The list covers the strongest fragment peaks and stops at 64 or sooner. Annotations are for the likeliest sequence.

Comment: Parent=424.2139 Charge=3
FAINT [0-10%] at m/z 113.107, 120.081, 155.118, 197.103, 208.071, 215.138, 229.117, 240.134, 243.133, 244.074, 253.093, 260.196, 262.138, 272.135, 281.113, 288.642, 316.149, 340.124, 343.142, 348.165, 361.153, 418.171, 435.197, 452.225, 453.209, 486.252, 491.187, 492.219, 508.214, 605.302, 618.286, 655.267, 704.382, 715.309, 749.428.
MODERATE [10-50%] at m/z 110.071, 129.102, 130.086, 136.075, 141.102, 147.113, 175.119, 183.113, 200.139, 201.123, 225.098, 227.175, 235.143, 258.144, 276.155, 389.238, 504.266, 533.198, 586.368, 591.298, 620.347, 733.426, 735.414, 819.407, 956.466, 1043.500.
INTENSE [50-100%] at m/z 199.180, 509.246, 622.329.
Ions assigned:
- y1, 147.11
- y2, 276.16
- y3, 389.24
- y4, 504.27
- y5, 591.30
- y6, 704.38
- y7, 819.41
- y8, 956.47
- y9, 1043.50
- b4, 452.23
- y1-H2O, 129.10
- y1-NH3, 130.09
- y2-H2O, 258.14
- y4-H2O, 486.25
- b4-NH3, 435.20
- a2, 200.14
- internal-DLS, 316.15
- internal-SHD, 340.12
- internal-LSHD, 453.21
- imm. H, 110.07
Ranking:
1) NLSHDLSDLEK, 0.99
PTMs: none
Backbone bonds with an ion: 9 of 10
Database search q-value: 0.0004
Precursor neutral mass: 1269.620 Da

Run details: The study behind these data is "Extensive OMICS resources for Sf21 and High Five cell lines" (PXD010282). Species listed for the study: Spodoptera frugiperda and Trichoplusia ni. The sample: strain: Sf21; material: cells; extract: tryptic peptides, high pH reversed-phase prefractionated; method: MaxQuant Andromeda peak list, HCD FTMS. Digestion: trypsin. The peak lists were processed by MaxQuant, which moves fragments of known charge to their 1+ m/z.